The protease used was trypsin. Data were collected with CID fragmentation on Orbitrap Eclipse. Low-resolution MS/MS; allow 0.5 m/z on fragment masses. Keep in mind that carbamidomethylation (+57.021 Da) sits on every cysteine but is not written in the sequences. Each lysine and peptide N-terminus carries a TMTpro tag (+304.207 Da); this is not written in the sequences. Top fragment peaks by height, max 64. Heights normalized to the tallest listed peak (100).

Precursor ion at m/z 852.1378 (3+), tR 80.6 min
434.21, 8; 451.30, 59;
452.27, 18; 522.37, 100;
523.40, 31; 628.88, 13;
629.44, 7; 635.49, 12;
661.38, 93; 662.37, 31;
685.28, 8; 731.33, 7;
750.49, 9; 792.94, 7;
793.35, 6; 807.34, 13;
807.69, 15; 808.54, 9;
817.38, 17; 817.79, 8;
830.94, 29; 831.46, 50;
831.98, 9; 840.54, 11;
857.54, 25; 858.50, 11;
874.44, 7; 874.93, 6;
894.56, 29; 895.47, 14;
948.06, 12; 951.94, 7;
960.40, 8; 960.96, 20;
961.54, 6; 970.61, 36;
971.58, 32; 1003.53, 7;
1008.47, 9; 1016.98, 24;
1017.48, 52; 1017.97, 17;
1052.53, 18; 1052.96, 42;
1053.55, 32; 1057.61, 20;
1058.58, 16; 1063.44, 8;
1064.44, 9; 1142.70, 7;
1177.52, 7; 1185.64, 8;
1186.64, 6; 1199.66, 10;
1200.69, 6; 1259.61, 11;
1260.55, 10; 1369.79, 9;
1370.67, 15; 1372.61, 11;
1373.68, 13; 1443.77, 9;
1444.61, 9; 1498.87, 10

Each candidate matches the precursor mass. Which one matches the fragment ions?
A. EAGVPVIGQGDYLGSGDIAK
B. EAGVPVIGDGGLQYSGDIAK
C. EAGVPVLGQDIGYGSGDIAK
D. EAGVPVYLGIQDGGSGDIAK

The answer is EAGVPVIGDGGLQYSGDIAK, option B. b and y ions matched in the spectrum: 13 for A, 16 for B, 12 for C and 11 for D.

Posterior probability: 99%
Fragment ions: b1 = 434.21 | y1 = 451.30 | y1 M+1 = 452.27 | y2 = 522.37 | y2 M+1 = 523.40 | b11^2 = 628.88 | y3 = 635.49 | b4 = 661.38 | b4 M+1 = 662.37 | b12^2 = 685.28 | y4 = 750.49 | y13^2 = 792.94 | b14^2 = 830.94 | y14-18^2 or b6-17 = 840.54 | b6 = 857.54 | b6 M+1 = 858.50 | b15^2 = 874.44 | y6 = 894.56 | y6 M+1 = 895.47 | b17^2 = 960.96 | b7 = 970.61 | b18^2 = 1017.48 | b19^2 = 1052.96 | y7 = 1057.61 | y7 M+1 = 1058.58 | b9 = 1142.70 | y8 = 1185.64 | y8 M+1 = 1186.64 | b10 = 1199.66 | b10 M+1 = 1200.69 | b12 = 1369.79